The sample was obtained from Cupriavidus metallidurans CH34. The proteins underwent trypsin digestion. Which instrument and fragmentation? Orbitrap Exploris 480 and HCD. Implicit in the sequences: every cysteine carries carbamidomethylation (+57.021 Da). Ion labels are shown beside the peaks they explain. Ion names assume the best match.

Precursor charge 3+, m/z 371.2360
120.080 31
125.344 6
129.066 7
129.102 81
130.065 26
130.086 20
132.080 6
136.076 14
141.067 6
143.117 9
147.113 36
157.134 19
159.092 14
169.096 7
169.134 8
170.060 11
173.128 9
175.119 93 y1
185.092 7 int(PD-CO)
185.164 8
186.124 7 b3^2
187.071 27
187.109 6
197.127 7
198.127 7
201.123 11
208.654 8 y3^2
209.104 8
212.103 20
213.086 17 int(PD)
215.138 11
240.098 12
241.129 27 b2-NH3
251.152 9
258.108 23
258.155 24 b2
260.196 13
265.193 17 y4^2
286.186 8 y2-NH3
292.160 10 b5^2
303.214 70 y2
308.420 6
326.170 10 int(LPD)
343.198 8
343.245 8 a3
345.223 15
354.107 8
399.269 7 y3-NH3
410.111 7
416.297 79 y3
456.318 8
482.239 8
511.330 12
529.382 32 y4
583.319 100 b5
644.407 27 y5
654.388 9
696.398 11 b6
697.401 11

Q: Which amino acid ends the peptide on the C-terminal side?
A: The residue is arginine (R).

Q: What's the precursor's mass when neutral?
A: 1110.686 Da, calculated as (m/z − 1.00728) × 3.

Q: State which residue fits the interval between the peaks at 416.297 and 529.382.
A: Delta = 113.085; match: leucine or isoleucine (L/I) (residue mass 113.084).

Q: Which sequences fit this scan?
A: TRLPDLLKR, probability 0.99

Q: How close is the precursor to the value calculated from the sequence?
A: theoretical_mz=371.2364; error=-1.0 ppm.

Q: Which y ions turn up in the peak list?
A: y1, y2, y3, y4 and y5.

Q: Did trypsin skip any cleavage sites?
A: Number missed: 2, directly after R2 and K8.

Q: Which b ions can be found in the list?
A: b2, b3, b5 and b6.